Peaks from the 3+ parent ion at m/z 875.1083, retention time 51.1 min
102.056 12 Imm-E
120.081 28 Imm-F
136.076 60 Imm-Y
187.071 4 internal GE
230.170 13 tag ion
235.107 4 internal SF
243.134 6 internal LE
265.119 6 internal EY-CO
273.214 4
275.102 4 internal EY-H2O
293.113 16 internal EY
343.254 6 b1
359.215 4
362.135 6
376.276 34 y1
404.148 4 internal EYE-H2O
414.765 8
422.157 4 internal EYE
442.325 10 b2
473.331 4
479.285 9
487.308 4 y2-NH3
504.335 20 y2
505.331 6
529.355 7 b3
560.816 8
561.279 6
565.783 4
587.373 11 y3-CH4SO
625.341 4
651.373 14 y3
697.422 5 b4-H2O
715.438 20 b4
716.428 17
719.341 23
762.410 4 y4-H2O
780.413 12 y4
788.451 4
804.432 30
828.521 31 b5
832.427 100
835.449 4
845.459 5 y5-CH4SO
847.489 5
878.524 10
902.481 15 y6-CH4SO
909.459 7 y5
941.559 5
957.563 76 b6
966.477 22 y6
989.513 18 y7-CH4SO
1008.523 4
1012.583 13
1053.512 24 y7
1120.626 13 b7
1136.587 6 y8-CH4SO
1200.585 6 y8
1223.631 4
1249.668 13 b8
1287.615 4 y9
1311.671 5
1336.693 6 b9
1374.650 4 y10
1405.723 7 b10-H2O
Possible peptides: {"[+229.1629]-IVSWLEYESSFSGEEM[+15.9949]QK[+229.1629]": "confident"}
Modified residues: a TMT 6/10/11-plex tag on the N-terminus, oxidation on M16 and a TMT 6/10/11-plex tag on K18
Monoisotopic mass: 2622.2929 Da
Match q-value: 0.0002
Protein: Peptidyl-prolyl cis-trans isomerase FKBP4 (Fkbp4, Q9QVC8)
Position in protein: 296-313
Precursor neutral mass: 2622.303 Da
Residues whose order the peaks leave open: none

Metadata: The sample analysed here came from Rattus norvegicus. The sample: material: adenohypophysis; multiplexed conditions: negative control and GnRH (gonadorelin) treated. Cleavage enzyme: trypsin. Instrument and fragmentation method: Q Exactive HF, HCD.